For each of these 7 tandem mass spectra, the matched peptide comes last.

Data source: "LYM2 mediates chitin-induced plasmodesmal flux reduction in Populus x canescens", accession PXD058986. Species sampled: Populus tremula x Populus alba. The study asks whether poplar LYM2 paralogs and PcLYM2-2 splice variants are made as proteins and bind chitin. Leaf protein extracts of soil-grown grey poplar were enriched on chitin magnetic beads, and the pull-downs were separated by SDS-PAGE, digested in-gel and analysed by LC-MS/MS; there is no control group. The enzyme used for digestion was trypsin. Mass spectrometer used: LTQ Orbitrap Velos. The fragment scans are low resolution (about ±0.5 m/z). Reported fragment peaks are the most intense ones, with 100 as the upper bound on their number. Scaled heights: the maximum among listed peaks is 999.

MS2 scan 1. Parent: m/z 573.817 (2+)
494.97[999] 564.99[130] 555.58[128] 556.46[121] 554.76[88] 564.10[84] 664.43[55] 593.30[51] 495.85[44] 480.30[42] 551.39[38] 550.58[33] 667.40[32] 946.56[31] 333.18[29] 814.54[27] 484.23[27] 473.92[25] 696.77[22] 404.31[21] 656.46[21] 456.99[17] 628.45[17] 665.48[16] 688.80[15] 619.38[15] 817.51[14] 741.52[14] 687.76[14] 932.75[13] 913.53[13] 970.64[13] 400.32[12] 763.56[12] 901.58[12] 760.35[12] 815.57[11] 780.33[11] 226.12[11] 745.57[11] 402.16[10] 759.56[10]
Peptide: SAPQVALFSAR
Posterior probability: 99%
Close rivals: nothing close
Theoretical neutral mass: 1145.6193 Da
Explained peaks:
ion	m/z
y3	333.18
y4	480.30
y9++	494.97
precursor-H2O++	564.99
y5	593.30
y6	664.43
y6 13C	665.48
b7	667.40
b8	814.54
b8 13C	815.57

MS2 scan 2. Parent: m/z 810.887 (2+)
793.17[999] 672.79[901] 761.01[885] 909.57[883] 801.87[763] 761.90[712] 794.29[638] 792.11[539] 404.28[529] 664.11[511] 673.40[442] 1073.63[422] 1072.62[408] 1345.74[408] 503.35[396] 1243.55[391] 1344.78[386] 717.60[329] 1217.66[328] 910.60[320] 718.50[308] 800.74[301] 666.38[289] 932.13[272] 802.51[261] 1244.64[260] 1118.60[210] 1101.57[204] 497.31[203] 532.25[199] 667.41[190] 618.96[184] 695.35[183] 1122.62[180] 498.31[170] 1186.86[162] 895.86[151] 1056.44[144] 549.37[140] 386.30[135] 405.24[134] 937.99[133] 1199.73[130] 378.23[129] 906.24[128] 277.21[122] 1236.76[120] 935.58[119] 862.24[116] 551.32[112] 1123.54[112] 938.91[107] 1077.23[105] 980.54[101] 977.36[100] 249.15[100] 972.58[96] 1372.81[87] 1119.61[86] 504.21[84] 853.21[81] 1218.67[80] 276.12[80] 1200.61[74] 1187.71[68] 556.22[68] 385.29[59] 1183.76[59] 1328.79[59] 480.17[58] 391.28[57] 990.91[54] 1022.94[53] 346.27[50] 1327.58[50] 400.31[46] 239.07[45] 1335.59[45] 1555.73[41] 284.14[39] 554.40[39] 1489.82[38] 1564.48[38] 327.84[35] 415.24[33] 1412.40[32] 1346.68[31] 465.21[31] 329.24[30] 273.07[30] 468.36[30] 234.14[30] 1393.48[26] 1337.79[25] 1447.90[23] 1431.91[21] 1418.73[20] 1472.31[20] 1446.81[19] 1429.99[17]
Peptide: IYTGNYDQYVQTR
Posterior probability: 99%
Close rivals: nothing close
Theoretical neutral mass: 1619.7580 Da
Explained peaks:
ion	m/z
a2	249.15
y2	276.12
b2	277.21
b3	378.23
y3-H2O	386.30
y3	404.28
y3 13C	405.24
y4	503.35
y4 13C	504.21
b5-NH3	532.25
b5	549.37
y5	666.38
y11++	672.79
b6-NH3	695.35
precursor-H2O++	801.87
y7	909.57
y7 13C	910.60
y8	1072.62
b9-NH3	1101.57
b9	1118.60
b9 13C	1119.61
y9	1186.86
y9 13C	1187.71
b10-H2O	1199.73
b10	1217.66
b10 13C	1218.67
y10	1243.55
y10 13C	1244.64
b11-NH3	1328.79
y11	1344.78
b11	1345.74
b11 13C	1346.68
a12	1418.73
b12	1446.81
y12-H2O	1489.82

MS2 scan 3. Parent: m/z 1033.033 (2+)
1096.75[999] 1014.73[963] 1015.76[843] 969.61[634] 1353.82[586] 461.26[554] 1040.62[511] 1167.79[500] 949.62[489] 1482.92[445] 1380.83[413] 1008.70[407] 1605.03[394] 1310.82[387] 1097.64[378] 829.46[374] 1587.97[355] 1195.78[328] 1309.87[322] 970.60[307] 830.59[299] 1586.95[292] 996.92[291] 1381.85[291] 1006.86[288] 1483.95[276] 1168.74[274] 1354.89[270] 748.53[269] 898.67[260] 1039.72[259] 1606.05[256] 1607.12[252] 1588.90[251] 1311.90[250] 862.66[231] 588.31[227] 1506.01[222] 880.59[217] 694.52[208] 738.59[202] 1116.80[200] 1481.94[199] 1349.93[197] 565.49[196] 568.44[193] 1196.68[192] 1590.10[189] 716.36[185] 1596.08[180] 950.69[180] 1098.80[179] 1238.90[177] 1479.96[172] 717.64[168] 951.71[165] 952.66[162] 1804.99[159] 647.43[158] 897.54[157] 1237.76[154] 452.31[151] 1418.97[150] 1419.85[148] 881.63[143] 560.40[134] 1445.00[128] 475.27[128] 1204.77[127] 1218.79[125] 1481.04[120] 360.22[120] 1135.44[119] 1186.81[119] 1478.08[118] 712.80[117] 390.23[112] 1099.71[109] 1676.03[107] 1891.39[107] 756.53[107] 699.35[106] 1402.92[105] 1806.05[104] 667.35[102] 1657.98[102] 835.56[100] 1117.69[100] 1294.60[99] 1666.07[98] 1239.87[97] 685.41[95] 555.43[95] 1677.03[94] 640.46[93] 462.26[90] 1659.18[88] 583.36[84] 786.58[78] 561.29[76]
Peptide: SQIASVVANVFSNTSVAENK
Posterior probability: 99%
Close rivals: nothing close
Theoretical neutral mass: 2064.0487 Da
Explained peaks:
ion	m/z
y3	390.23
y4	461.26
y4 13C	462.26
y5	560.40
b6-H2O	568.44
y6	647.43
b7	685.41
b8-H2O	738.59
y7	748.53
b8	756.53
y8	862.66
y9	949.62
y9 13C	950.69
b10	969.61
b10 13C	970.60
y10	1096.75
y10 13C	1097.64
b11	1116.80
b11 13C	1117.69
b12-NH3	1186.81
y11	1195.78
y11 13C	1196.68
y12	1309.87
y13	1380.83
y13 13C	1381.85
b14	1418.97
b14 13C	1419.85
y14	1479.96
y14 13C	1481.04
b15	1506.01
b16-H2O	1586.95
b16-NH3	1587.97
b16-NH3 13C	1588.90
b16	1605.03
b16 13C	1606.05
b17-H2O	1657.98
b17-H2O 13C	1659.18
y16	1666.07
b17	1676.03
b17 13C	1677.03
b18	1804.99
b18 13C	1806.05

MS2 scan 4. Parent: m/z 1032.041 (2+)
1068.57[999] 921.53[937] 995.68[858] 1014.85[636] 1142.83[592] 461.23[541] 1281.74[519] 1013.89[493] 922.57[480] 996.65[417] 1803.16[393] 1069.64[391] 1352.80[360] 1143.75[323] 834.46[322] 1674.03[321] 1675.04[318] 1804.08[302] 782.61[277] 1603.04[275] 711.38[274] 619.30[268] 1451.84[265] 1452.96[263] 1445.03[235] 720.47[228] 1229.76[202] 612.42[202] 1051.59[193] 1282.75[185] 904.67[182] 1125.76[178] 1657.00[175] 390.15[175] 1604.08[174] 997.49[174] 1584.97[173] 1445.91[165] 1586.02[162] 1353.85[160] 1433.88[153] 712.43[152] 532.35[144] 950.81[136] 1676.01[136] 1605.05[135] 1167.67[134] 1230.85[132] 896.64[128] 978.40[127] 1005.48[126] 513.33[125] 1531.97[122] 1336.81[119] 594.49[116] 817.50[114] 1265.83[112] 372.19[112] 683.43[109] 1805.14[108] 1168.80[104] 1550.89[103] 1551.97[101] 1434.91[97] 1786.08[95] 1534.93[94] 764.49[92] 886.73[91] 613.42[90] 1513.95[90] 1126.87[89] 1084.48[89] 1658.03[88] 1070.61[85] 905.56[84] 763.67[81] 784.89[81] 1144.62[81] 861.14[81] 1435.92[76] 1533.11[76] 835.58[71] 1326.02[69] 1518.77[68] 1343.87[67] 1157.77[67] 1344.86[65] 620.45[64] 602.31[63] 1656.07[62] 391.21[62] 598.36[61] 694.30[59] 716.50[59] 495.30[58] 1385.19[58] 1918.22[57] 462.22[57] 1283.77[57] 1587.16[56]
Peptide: SQIALVVANVFSNTSAAENK
Posterior probability: 99%
Close rivals: nothing close
Theoretical neutral mass: 2062.0695 Da
Explained peaks:
ion	m/z
y4	461.23
y4 13C	462.22
b5-H2O	495.30
b5	513.33
y5	532.35
b6-H2O	594.49
y6-NH3	602.31
b6	612.42
b6 13C	613.42
y6	619.30
y6 13C	620.45
y7	720.47
b8-H2O	764.49
b8	782.61
y8-NH3	817.50
y8	834.46
y8 13C	835.58
b9	896.64
y9	921.53
y9 13C	922.57
b10	995.68
b10 13C	996.65
y10-NH3	1051.59
y10	1068.57
y10 13C	1069.64
b11-NH3	1125.76
b11-NH3 13C	1126.87
b11	1142.83
b11 13C	1143.75
y11	1167.67
y11 13C	1168.80
b12	1229.76
b12 13C	1230.85
y12	1281.74
y12 13C	1282.75
b13-H2O	1326.02
b13	1343.87
b13 13C	1344.86
y13	1352.80
y13 13C	1353.85
b14	1445.03
b14 13C	1445.91
y14	1451.84
y14 13C	1452.96
b15-H2O	1513.95
b15	1531.97
b15 13C	1533.11
y15	1550.89
y15 13C	1551.97
b16-H2O	1584.97
b16-H2O 13C	1586.02
b16	1603.04
b16 13C	1604.08
b17-H2O	1656.07
b17-NH3	1657.00
b17-NH3 13C	1658.03
b17	1674.03
b17 13C	1675.04
b18-NH3	1786.08
b18	1803.16
b18 13C	1804.08

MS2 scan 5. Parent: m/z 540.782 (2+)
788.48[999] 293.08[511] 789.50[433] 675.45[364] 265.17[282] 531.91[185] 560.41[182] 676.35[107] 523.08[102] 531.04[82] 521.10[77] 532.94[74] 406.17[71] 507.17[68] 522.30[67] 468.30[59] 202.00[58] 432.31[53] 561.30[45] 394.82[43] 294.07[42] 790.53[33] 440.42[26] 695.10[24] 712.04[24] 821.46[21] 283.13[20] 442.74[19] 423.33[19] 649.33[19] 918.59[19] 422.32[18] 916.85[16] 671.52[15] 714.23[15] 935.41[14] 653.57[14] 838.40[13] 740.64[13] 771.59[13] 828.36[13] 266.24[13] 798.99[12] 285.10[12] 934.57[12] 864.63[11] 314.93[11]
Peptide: YEIDGATALK
Posterior probability: 99%
Close rivals: nothing close
Theoretical neutral mass: 1079.5499 Da
Explained peaks:
ion	m/z
a2	265.17
b2	293.08
y8++	394.82
b3	406.17
y4	432.31
b4	521.10
precursor-H2O++	531.91
y6	560.41
y6 13C	561.30
b6	649.33
y7	675.45
y7 13C	676.35
y8	788.48
y8 13C	789.50
b8	821.46

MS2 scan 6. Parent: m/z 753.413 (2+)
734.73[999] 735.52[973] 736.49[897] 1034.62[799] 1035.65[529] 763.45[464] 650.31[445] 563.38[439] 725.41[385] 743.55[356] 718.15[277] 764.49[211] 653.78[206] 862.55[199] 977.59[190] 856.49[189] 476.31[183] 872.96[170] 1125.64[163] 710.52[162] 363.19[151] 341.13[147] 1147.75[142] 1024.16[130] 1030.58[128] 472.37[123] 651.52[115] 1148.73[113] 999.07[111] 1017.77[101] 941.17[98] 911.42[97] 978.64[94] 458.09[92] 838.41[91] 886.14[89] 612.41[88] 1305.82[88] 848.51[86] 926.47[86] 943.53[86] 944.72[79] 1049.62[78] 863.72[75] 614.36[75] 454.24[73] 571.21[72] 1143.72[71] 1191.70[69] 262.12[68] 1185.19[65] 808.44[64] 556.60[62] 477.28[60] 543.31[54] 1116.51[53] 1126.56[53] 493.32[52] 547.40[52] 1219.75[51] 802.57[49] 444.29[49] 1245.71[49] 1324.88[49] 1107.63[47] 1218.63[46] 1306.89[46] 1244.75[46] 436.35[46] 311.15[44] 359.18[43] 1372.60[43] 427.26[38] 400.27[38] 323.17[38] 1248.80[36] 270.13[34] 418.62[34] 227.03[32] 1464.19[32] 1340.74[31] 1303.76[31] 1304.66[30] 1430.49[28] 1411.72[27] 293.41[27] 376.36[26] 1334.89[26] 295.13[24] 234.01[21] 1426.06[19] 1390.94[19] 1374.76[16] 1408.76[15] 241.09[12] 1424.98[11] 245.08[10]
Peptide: SLSALGDVLSSLTSR
Posterior probability: 99%
Close rivals: nothing close
Theoretical neutral mass: 1504.8097 Da
Explained peaks:
ion	m/z
y2	262.12
b3-H2O	270.13
b4-H2O	341.13
b4	359.18
y3	363.19
a5	444.29
b5-H2O	454.24
b5	472.37
y4	476.31
y4 13C	477.28
y5	563.38
y6	650.31
b8-H2O	725.41
b8	743.55
y7	763.45
y7 13C	764.49
b9-H2O	838.41
b9	856.49
y8	862.55
y8 13C	863.72
b10	943.53
y9	977.59
y9 13C	978.64
b11	1030.58
y10	1034.62
y10 13C	1035.65
b12-H2O	1125.64
b12-H2O 13C	1126.56
b12	1143.72
y11	1147.75
y11 13C	1148.73
y12	1218.63
b13	1244.75
a14	1303.76
y13	1305.82
y13 13C	1306.89

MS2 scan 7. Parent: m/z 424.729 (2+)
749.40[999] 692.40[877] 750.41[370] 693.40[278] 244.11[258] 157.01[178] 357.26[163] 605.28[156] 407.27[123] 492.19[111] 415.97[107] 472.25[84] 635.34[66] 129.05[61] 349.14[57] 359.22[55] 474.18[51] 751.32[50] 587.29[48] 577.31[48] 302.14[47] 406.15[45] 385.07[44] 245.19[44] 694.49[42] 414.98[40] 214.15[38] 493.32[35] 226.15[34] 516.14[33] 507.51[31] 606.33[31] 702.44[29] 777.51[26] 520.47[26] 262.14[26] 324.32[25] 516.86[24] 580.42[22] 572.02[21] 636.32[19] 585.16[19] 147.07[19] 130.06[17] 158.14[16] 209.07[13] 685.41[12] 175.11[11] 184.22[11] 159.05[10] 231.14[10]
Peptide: VGGYDIPK
Posterior probability: 99%
Close rivals: nothing close
Theoretical neutral mass: 847.4440 Da
Explained peaks:
ion	m/z
y1	147.07
b2	157.01
b3	214.15
y2-H2O	226.15
y2	244.11
a4	349.14
y3	357.26
b4-H2O	359.22
precursor-H2O++	415.97
y4	472.25
b5-H2O	474.18
b5	492.19
b5 13C	493.32
a6	577.31
b6-H2O	587.29
b6	605.28
b6 13C	606.33
y5	635.34
y5 13C	636.32
y6	692.40
y6 13C	693.40
b7	702.44
y7	749.40
y7 13C	750.41